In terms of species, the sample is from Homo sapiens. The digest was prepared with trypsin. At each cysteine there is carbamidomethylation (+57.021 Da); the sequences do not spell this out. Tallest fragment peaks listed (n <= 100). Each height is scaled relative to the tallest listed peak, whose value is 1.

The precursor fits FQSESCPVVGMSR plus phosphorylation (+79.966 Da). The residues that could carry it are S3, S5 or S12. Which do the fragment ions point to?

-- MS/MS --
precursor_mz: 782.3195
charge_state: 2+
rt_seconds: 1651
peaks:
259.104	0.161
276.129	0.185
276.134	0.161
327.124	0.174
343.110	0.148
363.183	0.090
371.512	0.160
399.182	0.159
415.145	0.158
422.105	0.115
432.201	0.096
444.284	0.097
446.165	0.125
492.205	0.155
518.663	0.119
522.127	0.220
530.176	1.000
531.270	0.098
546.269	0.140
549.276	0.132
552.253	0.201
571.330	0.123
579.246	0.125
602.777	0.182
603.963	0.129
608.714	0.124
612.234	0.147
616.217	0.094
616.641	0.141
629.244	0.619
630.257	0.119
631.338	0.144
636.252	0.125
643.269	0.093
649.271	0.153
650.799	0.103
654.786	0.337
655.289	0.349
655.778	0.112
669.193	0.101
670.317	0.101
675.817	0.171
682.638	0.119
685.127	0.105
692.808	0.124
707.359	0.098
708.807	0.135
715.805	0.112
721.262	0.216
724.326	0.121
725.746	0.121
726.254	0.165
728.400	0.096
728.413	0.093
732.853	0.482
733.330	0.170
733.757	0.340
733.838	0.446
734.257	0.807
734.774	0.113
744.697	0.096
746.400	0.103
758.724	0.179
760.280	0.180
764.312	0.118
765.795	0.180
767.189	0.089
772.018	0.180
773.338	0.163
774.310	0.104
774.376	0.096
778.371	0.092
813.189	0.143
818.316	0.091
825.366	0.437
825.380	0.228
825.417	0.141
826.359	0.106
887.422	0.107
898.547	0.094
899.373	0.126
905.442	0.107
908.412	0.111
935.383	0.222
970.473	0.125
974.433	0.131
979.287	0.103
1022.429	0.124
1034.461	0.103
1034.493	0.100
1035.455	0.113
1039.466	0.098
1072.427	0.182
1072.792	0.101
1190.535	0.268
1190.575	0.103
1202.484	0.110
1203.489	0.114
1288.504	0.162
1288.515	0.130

It is on S12, making the peptide FQSESCPVVGMS(+79.97)R. The ion evidence from y4 at 530.176, y5 at 629.244 and y7 at 825.366 matches a modified S12 and not a modification on S5. With the modification on S12 there is a fit to y4 at 530.176, y5 at 629.244 and y7 at 825.366; with it on S3 there is not.

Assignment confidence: firm
Peak labels:
ion	m/z
y4	530.176
y5	629.244
y7	825.366
y9	1072.427
y11	1288.504
b2	276.134
b4	492.205
b5	579.246
b8	935.383
b9	1034.461
y4-H3PO4	432.201
y5-H3PO4	531.270
y8-H3PO4	887.422
y10-H3PO4++	552.253
y11-H3PO4	1190.535
b2-NH3	259.104
b6-H2O	721.262
b7-H2O	818.316
prec-H3PO4++	733.330
b9 M+1	1035.455